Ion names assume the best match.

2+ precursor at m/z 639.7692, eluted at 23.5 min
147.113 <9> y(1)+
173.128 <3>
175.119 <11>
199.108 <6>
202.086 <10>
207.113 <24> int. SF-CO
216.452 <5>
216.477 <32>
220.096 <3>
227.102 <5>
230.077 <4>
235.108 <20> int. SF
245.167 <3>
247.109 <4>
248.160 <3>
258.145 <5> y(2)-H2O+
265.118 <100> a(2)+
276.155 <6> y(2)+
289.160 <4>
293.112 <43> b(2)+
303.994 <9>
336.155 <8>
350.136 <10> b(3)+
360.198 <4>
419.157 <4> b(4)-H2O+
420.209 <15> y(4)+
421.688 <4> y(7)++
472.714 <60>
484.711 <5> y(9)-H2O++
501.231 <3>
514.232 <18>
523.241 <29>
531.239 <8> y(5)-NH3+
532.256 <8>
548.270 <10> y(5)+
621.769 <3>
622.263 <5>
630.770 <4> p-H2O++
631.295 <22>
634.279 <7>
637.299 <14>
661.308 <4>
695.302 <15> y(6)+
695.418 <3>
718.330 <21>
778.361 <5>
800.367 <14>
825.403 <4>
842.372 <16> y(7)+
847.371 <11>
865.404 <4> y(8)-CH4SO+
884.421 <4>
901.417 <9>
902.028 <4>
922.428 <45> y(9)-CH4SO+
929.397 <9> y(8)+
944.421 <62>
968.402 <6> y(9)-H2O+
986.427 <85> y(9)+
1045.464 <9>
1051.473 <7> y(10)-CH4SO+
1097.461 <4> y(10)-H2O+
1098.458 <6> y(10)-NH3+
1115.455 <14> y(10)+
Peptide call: YEGSFM[Oxidation]QGSEK (99%)
Mods: oxidation on M6
Formula: C54H79N13O21S
Monoisotopic mass: 1277.5234 Da
Bond coverage: 9 of 10
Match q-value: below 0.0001
Source protein: Complement component C6 (C6, Q29RU4)
Protein's organism: Bos taurus
Neutral mass: 1277.524 Da

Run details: The origin of the sample is Bos taurus. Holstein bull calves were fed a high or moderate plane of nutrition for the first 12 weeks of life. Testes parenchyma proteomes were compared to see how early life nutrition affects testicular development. Conditions of this sample: material: testes parenchyma. Cleaved with trypsin. Acquisition: HCD on Q Exactive.